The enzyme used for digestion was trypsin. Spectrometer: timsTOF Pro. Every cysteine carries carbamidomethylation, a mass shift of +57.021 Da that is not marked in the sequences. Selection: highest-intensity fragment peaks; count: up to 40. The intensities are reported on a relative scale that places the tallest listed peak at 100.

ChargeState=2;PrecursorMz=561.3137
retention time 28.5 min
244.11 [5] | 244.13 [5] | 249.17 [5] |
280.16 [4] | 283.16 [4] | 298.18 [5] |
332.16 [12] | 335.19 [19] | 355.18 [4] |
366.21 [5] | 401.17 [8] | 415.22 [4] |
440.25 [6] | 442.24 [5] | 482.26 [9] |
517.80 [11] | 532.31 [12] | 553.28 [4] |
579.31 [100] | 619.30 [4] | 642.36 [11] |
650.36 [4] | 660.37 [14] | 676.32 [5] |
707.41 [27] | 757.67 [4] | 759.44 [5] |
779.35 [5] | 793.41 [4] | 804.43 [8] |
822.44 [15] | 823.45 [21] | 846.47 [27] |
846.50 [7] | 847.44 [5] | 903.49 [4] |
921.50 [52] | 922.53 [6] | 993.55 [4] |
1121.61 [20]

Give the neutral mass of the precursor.
It comes to 1120.613 Da, via (m/z − 1.00728) × 2.

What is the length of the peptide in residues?
The peptide has 10 residues.

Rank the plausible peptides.
SLVDKPFSTK [almost certain]

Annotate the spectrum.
{"579.31": "y(5)", "921.50": "y(8)", "707.41": "y(6)", "335.19": "y(3)", "822.44": "y(7)", "332.16": "internal PFS", "517.80": "y(9)^2+", "482.26": "y(4)", "804.43": "y(7)-H2O", "440.25": "internal VDKP", "244.13": "internal DK", "415.22": "b(4)", "903.49": "y(8)-H2O"}

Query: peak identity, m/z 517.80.
The annotation at m/z 517.80 is y(9)^2+, which stands for the last 9 residues (LVDKPFSTK), charge 2+.

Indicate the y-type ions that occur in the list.
y3, y4, y5, y6, y7, y8 and y9.